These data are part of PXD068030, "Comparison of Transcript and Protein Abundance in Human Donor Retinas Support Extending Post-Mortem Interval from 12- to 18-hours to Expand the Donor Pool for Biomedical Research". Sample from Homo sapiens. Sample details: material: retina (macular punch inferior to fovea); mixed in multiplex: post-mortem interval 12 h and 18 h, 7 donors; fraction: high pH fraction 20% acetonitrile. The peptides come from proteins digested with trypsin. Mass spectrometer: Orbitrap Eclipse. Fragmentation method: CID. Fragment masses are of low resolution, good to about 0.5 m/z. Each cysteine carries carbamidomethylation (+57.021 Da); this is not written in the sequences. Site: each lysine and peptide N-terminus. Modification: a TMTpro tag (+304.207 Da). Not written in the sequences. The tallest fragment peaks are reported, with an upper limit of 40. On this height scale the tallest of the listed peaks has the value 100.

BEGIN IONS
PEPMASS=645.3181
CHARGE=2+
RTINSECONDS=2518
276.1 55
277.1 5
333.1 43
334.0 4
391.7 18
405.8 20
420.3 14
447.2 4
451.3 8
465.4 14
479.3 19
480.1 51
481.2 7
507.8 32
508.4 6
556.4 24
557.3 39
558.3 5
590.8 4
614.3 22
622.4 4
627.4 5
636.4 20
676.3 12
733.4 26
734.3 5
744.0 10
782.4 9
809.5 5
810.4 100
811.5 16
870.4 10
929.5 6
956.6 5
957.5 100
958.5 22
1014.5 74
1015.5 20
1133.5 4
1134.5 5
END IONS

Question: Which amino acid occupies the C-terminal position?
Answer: Cysteine, i.e. C.

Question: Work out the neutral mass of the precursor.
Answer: A neutral mass of 1288.622 Da follows from (m/z − 1.00728) × 2.

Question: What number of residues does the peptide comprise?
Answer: Residue count: 9.

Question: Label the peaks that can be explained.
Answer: 276.1 y2 +PC, 333.1 y3 +G, 480.1 y4 +F, 676.3 y6 +PV, 733.4 y7 +G, 870.4 y8 +H, 420.3 b1 +D, 557.3 b2 +H, 614.3 b3 +G, 810.4 b5 +PV, 405.8 b5++, 957.5 b6 +F, 479.3 b6++, 1014.5 b7 +G, 507.8 b7++, 556.4 b8++ +P, 782.4 a5, 929.5 a6, 636.4 parent-H2O++, 481.2 y4 isotope, 558.3 b2 isotope, 734.3 y7 isotope, 811.5 b5 isotope, 958.5 b6 isotope, 1015.5 b7 isotope

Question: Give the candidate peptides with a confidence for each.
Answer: DHGPVFGPC (99%)